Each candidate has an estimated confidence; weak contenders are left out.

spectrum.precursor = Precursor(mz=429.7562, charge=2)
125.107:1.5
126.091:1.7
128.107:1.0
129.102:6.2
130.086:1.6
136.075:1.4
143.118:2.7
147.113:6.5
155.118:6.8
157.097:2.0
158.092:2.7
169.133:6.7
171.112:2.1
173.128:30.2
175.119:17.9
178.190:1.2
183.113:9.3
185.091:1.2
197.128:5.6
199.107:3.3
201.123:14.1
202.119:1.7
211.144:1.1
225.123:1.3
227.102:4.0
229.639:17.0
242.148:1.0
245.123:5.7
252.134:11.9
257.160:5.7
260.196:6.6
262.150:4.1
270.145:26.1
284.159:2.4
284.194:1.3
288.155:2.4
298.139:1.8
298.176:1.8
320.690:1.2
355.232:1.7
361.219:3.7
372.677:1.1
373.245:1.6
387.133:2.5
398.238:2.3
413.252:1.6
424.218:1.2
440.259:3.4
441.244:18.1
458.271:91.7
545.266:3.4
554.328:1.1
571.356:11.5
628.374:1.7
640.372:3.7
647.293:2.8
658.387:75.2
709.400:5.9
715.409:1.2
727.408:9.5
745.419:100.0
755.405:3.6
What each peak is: 175.119 = y1, 262.150 = y2, 361.219 = y3, 458.271 = y4, 229.639 = y4(2+), 571.356 = y5, 658.387 = y6, 745.419 = y7, 201.123 = b2, 288.155 = b3, 158.092 = y1-NH3, 245.123 = y2-NH3, 440.259 = y4-H2O, 441.244 = y4-NH3, 554.328 = y5-NH3, 640.372 = y6-H2O, 320.690 = y6-H2O(2+), 727.408 = y7-H2O, 183.113 = b2-H2O, 270.145 = b3-H2O, 173.128 = a2, 169.133 = PV-CO internal, 197.128 = PV internal, 211.144 = LP internal, 284.159 = PVS internal, 298.176 = SLP internal
Likeliest peptide: ISSLPVSR
Match probability: 85%
Competing matches: LSSLPVSR [10%]
Molecular formula: C37H67N11O12 | Precursor mass error: +0.9 ppm | Intensity explained: 82% | Order not shown by the fragments: none

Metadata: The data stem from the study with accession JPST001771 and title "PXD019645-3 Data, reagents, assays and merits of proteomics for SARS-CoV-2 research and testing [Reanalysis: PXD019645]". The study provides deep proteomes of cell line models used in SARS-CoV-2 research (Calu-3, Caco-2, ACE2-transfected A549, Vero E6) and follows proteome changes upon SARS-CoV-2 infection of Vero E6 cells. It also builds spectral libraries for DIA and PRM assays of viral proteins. Sample conditions: material: cells. enzyme=trypsin. Spectra were acquired on Orbitrap Fusion Lumos.